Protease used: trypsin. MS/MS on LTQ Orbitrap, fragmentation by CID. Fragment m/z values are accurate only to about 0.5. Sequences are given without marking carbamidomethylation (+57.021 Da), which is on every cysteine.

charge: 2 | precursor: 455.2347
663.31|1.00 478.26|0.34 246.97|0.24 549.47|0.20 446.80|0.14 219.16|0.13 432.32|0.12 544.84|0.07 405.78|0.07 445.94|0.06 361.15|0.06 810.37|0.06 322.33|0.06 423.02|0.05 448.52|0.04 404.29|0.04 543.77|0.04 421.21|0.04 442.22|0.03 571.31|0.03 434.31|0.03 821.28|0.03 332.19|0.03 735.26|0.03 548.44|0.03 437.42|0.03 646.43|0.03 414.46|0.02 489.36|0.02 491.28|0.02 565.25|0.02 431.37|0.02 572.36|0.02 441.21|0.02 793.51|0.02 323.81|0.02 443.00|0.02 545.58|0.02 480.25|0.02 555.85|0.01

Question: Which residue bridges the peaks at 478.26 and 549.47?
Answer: Peak-to-peak difference 71.21; matches alanine (A), residue mass 71.04.

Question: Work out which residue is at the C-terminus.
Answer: Arginine (R).

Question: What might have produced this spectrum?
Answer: VFNAGVM[Oxidation]R
Conf.: very strong, 99%
Not ruled out: none

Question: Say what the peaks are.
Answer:
* 219.16 = a2
* 246.97 = b2
* 322.33 = y2
* 332.19 = y6(2+)
* 361.15 = b3
* 405.78 = y7(2+)
* 421.21 = y3
* 432.32 = b4
* 478.26 = y4
* 489.36 = b5
* 549.47 = y5
* 571.31 = b6-17
* 646.43 = y6-17
* 663.31 = y6
* 735.26 = b7
* 810.37 = y7